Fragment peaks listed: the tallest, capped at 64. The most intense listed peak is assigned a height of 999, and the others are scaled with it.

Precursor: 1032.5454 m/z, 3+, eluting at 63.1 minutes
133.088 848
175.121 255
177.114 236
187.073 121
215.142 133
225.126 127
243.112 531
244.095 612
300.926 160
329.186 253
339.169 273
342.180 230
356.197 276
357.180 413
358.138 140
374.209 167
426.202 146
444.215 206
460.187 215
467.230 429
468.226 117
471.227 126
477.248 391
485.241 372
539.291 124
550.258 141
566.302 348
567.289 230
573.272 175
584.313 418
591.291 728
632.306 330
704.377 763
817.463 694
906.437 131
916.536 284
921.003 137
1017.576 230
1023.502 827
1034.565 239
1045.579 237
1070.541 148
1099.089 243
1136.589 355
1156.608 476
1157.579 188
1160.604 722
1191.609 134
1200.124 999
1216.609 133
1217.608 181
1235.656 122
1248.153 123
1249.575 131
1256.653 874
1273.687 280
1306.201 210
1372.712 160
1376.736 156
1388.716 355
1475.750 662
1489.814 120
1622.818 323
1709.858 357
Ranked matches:
1. ELNQVLSN[Deamidated]ELNGVVGGVHVLPFFPSTGDR	0.95
Chemical formula: C138H215N37O44 | Precursor mass error: +13.6 ppm | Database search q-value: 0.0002 | Precursor neutral mass: 3094.614 Da | Order taken from the database: E1-N3, L10-N11, G12-V17, P21-F23, P24-D28
Peak annotations:
175.121 → y(1)
215.142 → a(2)
225.126 → b(2)-H2O
243.112 → int(NQ)
329.186 → a(3)
339.169 → b(3)-H2O
342.180 → int(NQV)
356.197 → int(LNQ)
357.180 → b(3)
467.230 → b(4)-H2O
485.241 → b(4)
566.302 → b(5)-H2O
567.289 → b(5)-NH3
584.313 → b(5)
632.306 → y(6)
921.003 → y(18)++
1023.502 → y(9)
1034.565 → y(20)++
1099.089 → y(21)++
1136.589 → y(10)
1156.608 → y(22)++
1191.609 → y(23)-NH3++
1200.124 → y(23)++
1235.656 → y(11)
1248.153 → y(24)-NH3++
1256.653 → y(24)++
1306.201 → y(25)++
1372.712 → y(12)

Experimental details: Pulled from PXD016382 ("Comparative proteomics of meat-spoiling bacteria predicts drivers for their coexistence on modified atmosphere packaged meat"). Protease used: trypsin. Spectra were recorded on Q Exactive HF-X using HCD fragmentation.